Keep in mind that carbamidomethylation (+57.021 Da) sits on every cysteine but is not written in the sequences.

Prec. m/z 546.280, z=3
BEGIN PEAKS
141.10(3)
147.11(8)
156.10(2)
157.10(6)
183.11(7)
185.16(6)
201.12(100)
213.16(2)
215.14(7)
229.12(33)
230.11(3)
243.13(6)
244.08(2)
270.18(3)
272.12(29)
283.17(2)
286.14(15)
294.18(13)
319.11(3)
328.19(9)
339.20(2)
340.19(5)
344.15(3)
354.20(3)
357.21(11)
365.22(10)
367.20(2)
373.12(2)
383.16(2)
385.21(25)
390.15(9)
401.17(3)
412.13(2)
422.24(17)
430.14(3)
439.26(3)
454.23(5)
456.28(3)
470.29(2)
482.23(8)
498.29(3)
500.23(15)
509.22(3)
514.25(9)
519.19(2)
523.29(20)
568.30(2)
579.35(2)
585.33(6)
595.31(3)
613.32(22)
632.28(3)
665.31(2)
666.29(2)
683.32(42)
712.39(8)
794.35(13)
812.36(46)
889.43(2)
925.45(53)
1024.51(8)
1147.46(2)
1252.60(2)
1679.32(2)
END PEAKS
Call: DLGVDLVLECTGAFK - 0.99
Modifications: only the fixed ones; Molecular formula: C72H117N17O24S; Explained intensity: 88%; Backbone bonds with an ion: 13 of 14; Neutral mass: 1635.818 Da
Peaks accounted for:
BEGIN PEAKS
141.10(3) "unknown"
147.11(8) "y1"
156.10(2) "unknown"
157.10(6) "int. GV"
183.11(7) "y3++"
185.16(6) "int. LV-CO"
201.12(100) "a2"
213.16(2) "int. LV"
215.14(7) "int. LE-CO"
229.12(33) "b2"
230.11(3) "int. TGA"
243.13(6) "int. LE"
244.08(2) "unknown"
270.18(3) "int. LGV"
272.12(29) "int. GVD"
283.17(2) "unknown"
286.14(15) "b3"
294.18(13) "y2"
319.11(3) "int. CTG"
328.19(9) "int. VDL"
339.20(2) "unknown"
340.19(5) "unknown"
344.15(3) "unknown"
354.20(3) "unknown"
357.21(11) "a4"
365.22(10) "y3"
367.20(2) "b4-H2O"
373.12(2) "unknown"
383.16(2) "unknown"
385.21(25) "b4"
390.15(9) "int. CTGA"
401.17(3) "unknown"
412.13(2) "unknown"
422.24(17) "y4"
430.14(3) "unknown"
439.26(3) "unknown"
454.23(5) "unknown"
456.28(3) "unknown"
470.29(2) "unknown"
482.23(8) "b5-H2O"
498.29(3) "unknown"
500.23(15) "b5"
509.22(3) "unknown"
514.25(9) "unknown"
519.19(2) "unknown"
523.29(20) "y5"
568.30(2) "unknown"
579.35(2) "unknown"
585.33(6) "a6"
595.31(3) "b6-H2O"
613.32(22) "b6"
632.28(3) "unknown"
665.31(2) "y6-H2O"
666.29(2) "y6-NH3"
683.32(42) "y6"
712.39(8) "b7"
794.35(13) "y7-H2O"
812.36(46) "y7"
889.43(2) "unknown"
925.45(53) "y8"
1024.51(8) "y9"
1147.46(2) "unknown"
1252.60(2) "unknown"
1679.32(2) "unknown"
END PEAKS

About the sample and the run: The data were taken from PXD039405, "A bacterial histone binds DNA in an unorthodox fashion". Proteins were digested with trypsin. Ion dissociation was performed by HCD.